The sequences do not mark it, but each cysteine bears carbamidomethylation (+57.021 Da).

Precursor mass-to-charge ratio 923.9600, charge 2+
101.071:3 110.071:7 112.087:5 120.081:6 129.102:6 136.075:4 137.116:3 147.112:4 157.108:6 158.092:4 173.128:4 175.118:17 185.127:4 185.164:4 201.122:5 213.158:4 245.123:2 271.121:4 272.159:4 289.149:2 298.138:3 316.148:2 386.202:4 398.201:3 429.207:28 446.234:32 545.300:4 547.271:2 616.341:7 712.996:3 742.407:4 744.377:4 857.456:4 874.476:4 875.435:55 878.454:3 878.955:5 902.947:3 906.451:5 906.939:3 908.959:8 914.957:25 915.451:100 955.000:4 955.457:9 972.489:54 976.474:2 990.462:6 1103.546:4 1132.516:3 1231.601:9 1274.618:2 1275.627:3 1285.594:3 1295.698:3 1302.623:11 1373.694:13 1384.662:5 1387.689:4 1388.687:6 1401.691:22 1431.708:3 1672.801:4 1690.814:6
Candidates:
1. RMQSLQLDCVAVPSSR [99%]
Elemental formula: C75H131N25O25S2
Error: -7.3 ppm
Matched intensity: 77%
Cleavages seen: 10 of 15
Source protein: Receptor-interacting serine/threonine-protein kinase 1 (RIPK1, Q13546)
Measured neutral mass: 1845.905 Da
Marked peaks: {"imm(Q)": 101.071, "imm(R-NH3)": 112.087, "y1-H2O": 157.108, "y1-NH3": 158.092, "SL-CO internal": 173.128, "y1": 175.118, "SL internal": 201.122, "y2-NH3": 245.123, "b2-NH3": 271.121, "y4-NH3": 429.207, "y4": 446.234, "y5": 545.300, "y6": 616.341, "b6": 744.377, "b7": 857.456, "y8": 875.435, "p-H2O++": 914.957, "p-NH3++": 915.451, "b8-NH3": 955.457, "b8": 972.489, "y9": 990.462, "y10": 1103.546, "b9": 1132.516, "b11-NH3": 1285.594, "b11": 1302.623, "a12": 1373.694, "b12-NH3": 1384.662, "b12": 1401.691, "y13": 1431.708, "b15": 1672.801, "y15": 1690.814}

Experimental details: The sample was prepared from Homo sapiens. The sample: strain: HEK293; material: cells; extract: total proteome; method: SILAC labelling; fraction: 10. Peptides were produced with trypsin as the protease. Fragmentation method: HCD.